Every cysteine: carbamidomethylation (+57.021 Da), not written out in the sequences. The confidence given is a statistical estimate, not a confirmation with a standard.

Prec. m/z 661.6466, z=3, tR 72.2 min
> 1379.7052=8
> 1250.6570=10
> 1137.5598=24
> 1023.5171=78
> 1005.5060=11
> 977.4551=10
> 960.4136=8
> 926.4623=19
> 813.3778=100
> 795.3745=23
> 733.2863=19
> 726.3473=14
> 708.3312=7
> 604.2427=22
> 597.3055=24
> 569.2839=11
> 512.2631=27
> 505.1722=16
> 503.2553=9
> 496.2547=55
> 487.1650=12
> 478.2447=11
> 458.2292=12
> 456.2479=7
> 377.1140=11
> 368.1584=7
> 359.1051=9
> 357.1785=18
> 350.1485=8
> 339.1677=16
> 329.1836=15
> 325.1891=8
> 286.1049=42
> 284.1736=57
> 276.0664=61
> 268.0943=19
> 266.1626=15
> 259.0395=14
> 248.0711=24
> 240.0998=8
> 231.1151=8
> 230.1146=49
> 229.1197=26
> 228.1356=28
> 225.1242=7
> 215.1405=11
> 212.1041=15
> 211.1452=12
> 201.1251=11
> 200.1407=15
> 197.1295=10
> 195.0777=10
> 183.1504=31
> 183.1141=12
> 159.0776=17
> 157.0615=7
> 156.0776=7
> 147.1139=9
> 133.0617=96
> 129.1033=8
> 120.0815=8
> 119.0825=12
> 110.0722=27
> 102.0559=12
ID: DCTQVEINPLSETPDHK
Estimated confidence: high, 99%
Elemental formula: C82H131N23O32S
Theoretical neutral mass: 1981.9051 Da
Error: +6.5 ppm
Matched intensity: 77%
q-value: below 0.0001
Neutral mass: 1981.918 Da
Fragment matches:
147.11 → y1
284.17 → y2
496.25 → y4
597.31 → y5
726.35 → y6
813.38 → y7
926.46 → y8
1023.52 → y9
512.26 → y9++
1137.56 → y10
569.28 → y10++
276.07 → b2
377.11 → b3
505.17 → b4
604.24 → b5
733.29 → b6
960.41 → b8
129.10 → y1-H2O
266.16 → y2-H2O
478.24 → y4-H2O
708.33 → y6-H2O
795.37 → y7-H2O
1005.51 → y9-H2O
503.26 → y9-H2O++
359.11 → b3-H2O
487.17 → b4-H2O
248.07 → a2
183.11 → int(LS-H2O)
183.15 → int(PL-CO)
200.14 → int(QV-CO)
201.13 → int(LS)
211.15 → int(PL)
212.10 → int(NP)
228.14 → int(QV)
229.12 → int(VE)
230.11 → int(TQ)
325.19 → int(INP)
329.18 → int(TQV)
339.17 → int(QVE-H2O)
350.15 → int(PDH)
357.18 → int(QVE)
456.25 → int(VEIN)
458.23 → int(TQVE)
102.06 → E immonium
110.07 → H immonium
231.12 → int(TQ) isotope

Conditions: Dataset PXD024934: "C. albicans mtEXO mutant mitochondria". The analysed material came from Candida albicans. The sample: material: isolated mitochondria; extract: FASP trypsin digest. Protease for the digest: trypsin. Data were collected with HCD fragmentation on LTQ Orbitrap Elite.